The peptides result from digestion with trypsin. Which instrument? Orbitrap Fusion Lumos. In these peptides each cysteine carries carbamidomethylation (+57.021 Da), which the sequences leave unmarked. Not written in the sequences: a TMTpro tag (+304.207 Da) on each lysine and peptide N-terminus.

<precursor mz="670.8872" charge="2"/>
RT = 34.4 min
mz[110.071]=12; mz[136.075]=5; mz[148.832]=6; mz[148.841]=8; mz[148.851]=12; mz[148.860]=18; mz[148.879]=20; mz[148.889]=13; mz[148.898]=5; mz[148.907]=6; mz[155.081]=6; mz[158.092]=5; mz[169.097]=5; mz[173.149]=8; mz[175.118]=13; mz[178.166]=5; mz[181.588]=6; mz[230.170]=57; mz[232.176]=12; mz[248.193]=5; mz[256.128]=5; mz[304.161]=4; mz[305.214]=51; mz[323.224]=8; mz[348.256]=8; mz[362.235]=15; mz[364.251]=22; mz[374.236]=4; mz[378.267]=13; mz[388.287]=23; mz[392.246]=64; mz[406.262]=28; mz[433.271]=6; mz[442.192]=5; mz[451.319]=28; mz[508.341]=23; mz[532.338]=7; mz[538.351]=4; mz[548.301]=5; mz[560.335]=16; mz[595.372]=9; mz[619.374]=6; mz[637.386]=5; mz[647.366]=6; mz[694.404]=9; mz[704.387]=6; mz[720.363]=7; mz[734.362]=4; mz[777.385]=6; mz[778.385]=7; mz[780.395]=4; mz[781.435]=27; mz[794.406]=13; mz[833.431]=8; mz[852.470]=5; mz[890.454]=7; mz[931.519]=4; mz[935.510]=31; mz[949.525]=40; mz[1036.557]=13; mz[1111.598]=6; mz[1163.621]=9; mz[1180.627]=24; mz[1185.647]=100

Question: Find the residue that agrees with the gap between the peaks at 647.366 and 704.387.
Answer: It works out to 57.021, which fits glycine (G) (residue mass 57.021).

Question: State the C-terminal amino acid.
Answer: Lysine, K.

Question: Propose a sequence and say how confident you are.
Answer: SPASGEGK, secure

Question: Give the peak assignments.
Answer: int(PAS) 256.128 | whole tag 305.214 | a1 364.251 | b1 392.246 | int(PASGE) 442.192 | y1 451.319 | y2 508.341 | a3 532.338 | b3 560.335 | y3-H2O 619.374 | y3 637.386 | b4 647.366 | y4 694.404 | b5 704.387 | y5 781.435 | b6 833.431 | y6 852.470 | b7 890.454 | y7-H2O 931.519 | y7 949.525

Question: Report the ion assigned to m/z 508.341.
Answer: Peak m/z 508.341 -> y2: the last 2 residues (GK), charge 1+.

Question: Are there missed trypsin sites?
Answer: Zero.

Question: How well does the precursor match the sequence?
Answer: Theoretical m/z = 670.8869, thus error = +0.4 ppm.